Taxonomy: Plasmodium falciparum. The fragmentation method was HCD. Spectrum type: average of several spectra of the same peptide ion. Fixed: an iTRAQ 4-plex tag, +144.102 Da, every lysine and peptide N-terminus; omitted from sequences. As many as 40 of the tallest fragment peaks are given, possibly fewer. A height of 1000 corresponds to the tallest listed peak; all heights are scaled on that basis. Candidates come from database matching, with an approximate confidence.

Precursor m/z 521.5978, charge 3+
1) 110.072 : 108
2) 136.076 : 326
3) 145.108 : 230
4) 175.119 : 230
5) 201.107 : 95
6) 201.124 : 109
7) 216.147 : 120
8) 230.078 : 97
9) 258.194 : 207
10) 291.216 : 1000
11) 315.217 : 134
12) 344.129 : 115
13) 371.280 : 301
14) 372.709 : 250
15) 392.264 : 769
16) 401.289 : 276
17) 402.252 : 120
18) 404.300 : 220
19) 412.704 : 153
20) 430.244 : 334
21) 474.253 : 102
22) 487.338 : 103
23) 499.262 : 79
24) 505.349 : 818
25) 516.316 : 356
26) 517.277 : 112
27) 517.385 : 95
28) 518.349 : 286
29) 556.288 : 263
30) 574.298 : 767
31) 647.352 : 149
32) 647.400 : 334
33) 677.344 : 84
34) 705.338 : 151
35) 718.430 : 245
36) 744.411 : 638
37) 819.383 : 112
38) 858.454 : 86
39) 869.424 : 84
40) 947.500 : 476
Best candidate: AVDSGMNPMDLLR - confident, 99%
Elemental formula: C62[13C]3H111N18[15N]O21S2 | Explained intensity: 44%
Assignments:
tag ion	145.108
y_1	175.119
b_1	216.147
b_2	315.217
internal PMD	344.129
y_6^2	372.709
y_3	401.289
a_3	402.252
b_3	430.244
b_4-H2O	499.262
y_4	516.316
b_4	517.277
b_5-H2O	556.288
b_5	574.298
y_5	647.352
a_6	677.344
b_6	705.338
y_6	744.411
b_7	819.383
y_7	858.454